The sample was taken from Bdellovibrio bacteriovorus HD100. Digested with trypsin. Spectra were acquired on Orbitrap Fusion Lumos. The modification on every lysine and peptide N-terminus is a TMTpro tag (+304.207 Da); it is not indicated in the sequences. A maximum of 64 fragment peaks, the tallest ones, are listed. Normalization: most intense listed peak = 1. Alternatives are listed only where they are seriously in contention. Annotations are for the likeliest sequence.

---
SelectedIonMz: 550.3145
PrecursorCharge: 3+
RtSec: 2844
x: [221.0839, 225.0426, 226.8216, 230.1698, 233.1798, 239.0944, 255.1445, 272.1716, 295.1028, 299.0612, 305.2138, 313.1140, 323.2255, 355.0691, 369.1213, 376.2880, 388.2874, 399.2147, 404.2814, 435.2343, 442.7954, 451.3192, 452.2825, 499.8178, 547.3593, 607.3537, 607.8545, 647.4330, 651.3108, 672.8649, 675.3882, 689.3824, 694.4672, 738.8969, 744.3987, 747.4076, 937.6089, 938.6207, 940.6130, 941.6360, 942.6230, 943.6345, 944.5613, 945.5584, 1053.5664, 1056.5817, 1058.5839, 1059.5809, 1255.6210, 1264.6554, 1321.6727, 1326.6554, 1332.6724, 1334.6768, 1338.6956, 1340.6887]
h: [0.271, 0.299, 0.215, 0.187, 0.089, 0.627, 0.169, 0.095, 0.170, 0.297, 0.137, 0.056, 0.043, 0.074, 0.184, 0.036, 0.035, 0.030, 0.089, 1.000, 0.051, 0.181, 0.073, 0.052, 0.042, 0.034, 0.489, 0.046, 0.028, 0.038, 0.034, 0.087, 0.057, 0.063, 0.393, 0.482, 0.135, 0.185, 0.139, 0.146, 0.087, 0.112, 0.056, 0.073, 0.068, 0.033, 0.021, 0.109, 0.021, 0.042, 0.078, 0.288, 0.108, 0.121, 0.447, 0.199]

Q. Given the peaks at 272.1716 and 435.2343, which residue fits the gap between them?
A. Peak-to-peak difference 163.0627; matches tyrosine (Y), residue mass 163.0633.

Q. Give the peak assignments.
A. 272.1716 (y2 +PR), 435.2343 (y3 +Y), 651.3108 (y5 +TD), 452.2825 (b1 +F), 442.7954 (b2^2 +K), 499.8178 (b3^2 +N), 607.8545 (b5^2 +TD), 689.3824 (b6^2 +Y), 255.1445 (y2-NH3), 305.2138 (cleaved tag)

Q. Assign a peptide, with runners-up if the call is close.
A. FKNTDYPR
Match confidence: 95%